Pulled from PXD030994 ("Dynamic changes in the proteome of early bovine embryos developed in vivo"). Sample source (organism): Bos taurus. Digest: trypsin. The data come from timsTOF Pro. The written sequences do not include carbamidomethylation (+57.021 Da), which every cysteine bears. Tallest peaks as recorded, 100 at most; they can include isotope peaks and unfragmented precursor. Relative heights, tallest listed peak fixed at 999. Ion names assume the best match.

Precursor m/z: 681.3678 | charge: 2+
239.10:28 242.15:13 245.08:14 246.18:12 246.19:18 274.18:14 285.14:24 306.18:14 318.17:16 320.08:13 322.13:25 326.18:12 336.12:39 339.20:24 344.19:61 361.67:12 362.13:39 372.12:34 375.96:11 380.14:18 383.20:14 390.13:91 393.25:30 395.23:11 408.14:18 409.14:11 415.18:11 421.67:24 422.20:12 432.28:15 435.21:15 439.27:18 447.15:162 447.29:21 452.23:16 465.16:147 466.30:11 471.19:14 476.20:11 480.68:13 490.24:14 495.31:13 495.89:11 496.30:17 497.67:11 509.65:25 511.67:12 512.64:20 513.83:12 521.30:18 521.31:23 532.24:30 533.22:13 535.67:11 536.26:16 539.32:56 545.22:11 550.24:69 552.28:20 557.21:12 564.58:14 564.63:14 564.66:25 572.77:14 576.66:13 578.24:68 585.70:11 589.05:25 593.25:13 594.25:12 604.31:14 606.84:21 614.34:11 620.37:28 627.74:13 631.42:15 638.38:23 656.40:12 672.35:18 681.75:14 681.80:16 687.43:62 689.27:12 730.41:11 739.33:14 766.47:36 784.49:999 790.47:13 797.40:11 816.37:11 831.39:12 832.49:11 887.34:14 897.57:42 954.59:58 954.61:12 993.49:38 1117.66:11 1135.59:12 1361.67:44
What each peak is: 246.18 -> y(2); 687.43 -> y(7); 784.49 -> y(8); 897.57 -> y(9); 954.59 -> y(10); 1117.66 -> y(11); 245.08 -> b(2); 408.14 -> b(3); 465.16 -> b(4); 578.24 -> b(5); 766.47 -> y(8)-H2O; 390.13 -> b(3)-H2O; 447.15 -> b(4)-H2O; 380.14 -> a(3); 550.24 -> a(5); 672.35 -> p-H2O++; 242.15 -> internal GAL; 339.20 -> internal IPGA
Likeliest peptide: EDYGIPGALVTVK (confident)
Modifications: none
Formula: C62H100N14O20
Monoisotopic mass: 1360.7238 Da
Intensity explained: 56%
Bond coverage: 6 of 12
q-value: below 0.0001
Protein: Heterogeneous nuclear ribonucleoproteins A2/B1 (LOC538435, A0A3Q1NDV9)
Protein positions: 108-120